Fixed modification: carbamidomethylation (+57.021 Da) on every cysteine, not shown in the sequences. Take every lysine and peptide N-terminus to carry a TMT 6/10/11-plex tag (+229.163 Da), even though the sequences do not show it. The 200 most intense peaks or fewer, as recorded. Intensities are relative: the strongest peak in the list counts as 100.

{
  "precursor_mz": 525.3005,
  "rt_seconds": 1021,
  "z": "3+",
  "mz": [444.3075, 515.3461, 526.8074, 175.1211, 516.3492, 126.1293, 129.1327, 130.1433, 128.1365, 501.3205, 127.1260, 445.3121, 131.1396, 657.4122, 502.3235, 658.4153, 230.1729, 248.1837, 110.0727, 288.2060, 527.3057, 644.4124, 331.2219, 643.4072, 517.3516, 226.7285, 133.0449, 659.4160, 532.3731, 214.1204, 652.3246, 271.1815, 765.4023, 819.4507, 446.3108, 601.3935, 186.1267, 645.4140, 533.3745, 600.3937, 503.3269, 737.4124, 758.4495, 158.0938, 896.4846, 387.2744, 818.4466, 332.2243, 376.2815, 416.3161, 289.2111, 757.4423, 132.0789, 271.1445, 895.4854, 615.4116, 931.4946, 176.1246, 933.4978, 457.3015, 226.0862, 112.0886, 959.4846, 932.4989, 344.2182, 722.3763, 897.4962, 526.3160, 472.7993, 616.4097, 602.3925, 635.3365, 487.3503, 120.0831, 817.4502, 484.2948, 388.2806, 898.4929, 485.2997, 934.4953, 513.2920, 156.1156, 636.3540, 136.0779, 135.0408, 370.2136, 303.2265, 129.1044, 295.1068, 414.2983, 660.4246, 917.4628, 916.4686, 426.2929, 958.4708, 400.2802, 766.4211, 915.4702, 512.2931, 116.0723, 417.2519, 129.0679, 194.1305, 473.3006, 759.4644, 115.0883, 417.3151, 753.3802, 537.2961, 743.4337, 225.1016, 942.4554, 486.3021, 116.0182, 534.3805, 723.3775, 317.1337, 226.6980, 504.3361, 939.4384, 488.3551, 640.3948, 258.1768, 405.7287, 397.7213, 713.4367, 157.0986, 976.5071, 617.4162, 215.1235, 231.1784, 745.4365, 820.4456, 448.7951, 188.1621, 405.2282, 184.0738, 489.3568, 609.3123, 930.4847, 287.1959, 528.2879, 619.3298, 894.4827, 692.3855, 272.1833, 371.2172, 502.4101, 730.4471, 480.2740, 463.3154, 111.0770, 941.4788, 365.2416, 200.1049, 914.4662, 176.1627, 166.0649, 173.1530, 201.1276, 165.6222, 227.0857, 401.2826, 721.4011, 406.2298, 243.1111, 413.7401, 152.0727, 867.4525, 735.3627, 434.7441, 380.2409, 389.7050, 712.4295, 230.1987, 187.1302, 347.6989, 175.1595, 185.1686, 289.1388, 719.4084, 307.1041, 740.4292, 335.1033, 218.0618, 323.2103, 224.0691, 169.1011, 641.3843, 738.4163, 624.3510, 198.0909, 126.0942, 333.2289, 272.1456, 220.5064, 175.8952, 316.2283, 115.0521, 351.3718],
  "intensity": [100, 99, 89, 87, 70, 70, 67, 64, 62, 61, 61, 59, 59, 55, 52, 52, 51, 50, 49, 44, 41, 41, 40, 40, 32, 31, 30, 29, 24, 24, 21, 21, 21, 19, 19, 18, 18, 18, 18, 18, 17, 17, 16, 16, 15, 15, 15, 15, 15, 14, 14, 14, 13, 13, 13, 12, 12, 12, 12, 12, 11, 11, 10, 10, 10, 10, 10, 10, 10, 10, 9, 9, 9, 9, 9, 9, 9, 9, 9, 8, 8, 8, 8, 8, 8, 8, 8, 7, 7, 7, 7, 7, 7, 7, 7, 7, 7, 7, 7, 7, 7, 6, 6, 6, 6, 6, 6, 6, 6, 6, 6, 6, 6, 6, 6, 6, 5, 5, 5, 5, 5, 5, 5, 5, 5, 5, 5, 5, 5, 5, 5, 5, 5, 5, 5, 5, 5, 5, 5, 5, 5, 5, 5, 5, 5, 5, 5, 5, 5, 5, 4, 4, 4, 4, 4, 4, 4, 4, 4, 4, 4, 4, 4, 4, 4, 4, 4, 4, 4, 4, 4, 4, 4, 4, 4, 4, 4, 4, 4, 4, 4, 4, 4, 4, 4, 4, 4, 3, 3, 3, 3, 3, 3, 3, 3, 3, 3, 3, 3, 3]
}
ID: TLAQNCGVNVIR
Estimated confidence: confident
Mods: only the fixed ones
Elemental formula: C63[13C]4H117N20[15N]O20S
Calculated mass: 1572.8609 Da
Precursor mass error: +11.9 ppm
Share of listed intensity explained: 55%
Protein: T-complex protein 1 subunit gamma (CCT3, Q84WV1)
Organism: Arabidopsis thaliana
Precursor neutral mass: 1572.880 Da
Labelled peaks:
b2	444.31
b3	515.35
y1	175.12
b3 isotope	516.35
reporter ion	126.13
reporter ion	129.13
reporter ion	130.14
reporter ion	128.14
y4	501.32
reporter ion	127.13
b2 isotope	445.31
reporter ion	131.14
y6	657.41
whole tag	230.17
y2	288.21
b1	331.22
b4	643.41
b3 2nd isotope	517.35
immonium C(cam)	133.04
int VN	214.12
y2-NH3	271.18
b2 2nd isotope	446.31
int VN-CO	186.13
y5	600.39
y1-NH3	158.09
y3	387.27
b1 isotope	332.22
a2	416.32
y2 isotope	289.21
b5	757.44
int GVN	271.14
a4	615.41
y8	931.49
y1 isotope	176.12
y8 2nd isotope	933.50
immonium R-NH3	112.09
y8 isotope	932.50
a4 isotope	616.41
a3	487.35
y7	817.45
y4-NH3	484.29
y3 isotope	388.28
y8 3rd isotope	934.50
int GVNV	370.21
a1	303.23
int GV-CO	129.10
b2-H2O	426.29
a2 isotope	417.32
int CGV	317.13
a3 isotope	488.36
y6-NH3	640.39
int GV	157.10
a4 2nd isotope	617.42
int VN isotope	215.12
whole tag isotope	231.18
y2-NH3 isotope	272.18
int AQ	200.10
y8-NH3	914.47
int QN	243.11
int VN-CO isotope	187.13
b5-NH3	740.43
int CG	218.06
b1 2nd isotope	333.23
int GVN isotope	272.15

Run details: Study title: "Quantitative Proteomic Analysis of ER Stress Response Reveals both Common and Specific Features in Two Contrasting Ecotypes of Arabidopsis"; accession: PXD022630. Organism: Arabidopsis thaliana. The digesting enzyme was trypsin. Instrument used: Q Exactive. Fragmentation used: HCD.